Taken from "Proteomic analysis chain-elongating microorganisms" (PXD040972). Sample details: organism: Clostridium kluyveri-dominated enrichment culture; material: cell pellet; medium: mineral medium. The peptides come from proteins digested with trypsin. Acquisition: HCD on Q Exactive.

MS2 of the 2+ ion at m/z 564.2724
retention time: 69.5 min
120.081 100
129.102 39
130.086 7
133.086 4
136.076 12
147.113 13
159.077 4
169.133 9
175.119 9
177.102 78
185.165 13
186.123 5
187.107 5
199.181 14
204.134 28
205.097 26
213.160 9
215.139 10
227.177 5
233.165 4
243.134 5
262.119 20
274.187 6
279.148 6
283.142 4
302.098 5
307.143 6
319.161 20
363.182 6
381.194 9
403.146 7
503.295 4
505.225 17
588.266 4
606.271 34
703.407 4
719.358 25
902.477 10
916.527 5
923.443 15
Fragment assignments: 120.081 imm. F, 177.102 a2, 129.102 y1-H2O, 606.271 y6, 204.134 y2, 205.097 b2, 719.358 y7, 319.161 y3, 262.119 b3, 505.225 y5, 923.443 y9, 147.113 y1, 215.139 int(IT), 403.146 int(TGED), 130.086 y1-NH3, 187.107 y2-NH3, 186.123 y2-H2O, 302.098 int(GED), 159.077 int(TG), 588.266 y6-H2O
Top hit: GFGFITGEDGK (confidence 99%)
Modified residues: none | Formula: C51H74N12O17 | Monoisotopic mass: 1126.5295 Da | Mass error: +0.7 ppm | Cleavages seen: 8 of 10 | Precursor neutral mass: 1126.530 Da | Residues whose order the peaks leave open: G1-F2, G7-E8